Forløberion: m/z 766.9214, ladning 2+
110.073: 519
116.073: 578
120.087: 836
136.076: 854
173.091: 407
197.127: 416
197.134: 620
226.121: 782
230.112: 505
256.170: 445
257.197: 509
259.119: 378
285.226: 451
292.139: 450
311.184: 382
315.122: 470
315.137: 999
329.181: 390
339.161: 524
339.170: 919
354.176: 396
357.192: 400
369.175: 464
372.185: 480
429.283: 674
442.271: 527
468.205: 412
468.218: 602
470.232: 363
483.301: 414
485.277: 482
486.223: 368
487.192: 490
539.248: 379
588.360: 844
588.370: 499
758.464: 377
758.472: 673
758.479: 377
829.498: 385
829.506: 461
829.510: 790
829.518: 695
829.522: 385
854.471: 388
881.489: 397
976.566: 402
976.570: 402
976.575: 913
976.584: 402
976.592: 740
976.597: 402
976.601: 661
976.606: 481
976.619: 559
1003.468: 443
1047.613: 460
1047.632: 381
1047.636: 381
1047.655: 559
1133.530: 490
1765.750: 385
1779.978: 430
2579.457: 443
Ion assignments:
588.370 y6+
758.479 y8+ +AV
829.518 y9+ +A
976.584 y10+ +F
1047.613 y11+ +A
486.223 b4+
339.170 b3-H2O+
468.205 b4-H2O+
539.248 b5-H2O+
329.181 a3+
Peptide: EINEAFAAVSAAIVK
Estimated probability: 0.90
Lower-ranked matches: none
Modified residues: none
Chemical formula: C69H113N17O22
Calculated mass: 1531.8246 Da
Error: +2.4 ppm
Matched intensity: 15%
Cleavages seen: 5 of 14
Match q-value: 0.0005
From protein: Acetyl-CoA acetyltransferase, cytosolic (ACAT2, Q9BWD1)
Organism: Homo sapiens

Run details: The sample material stems from Homo sapiens. No digest: the peptides were measured without adding a protease. The instrument in this experiment was TripleTOF 5600.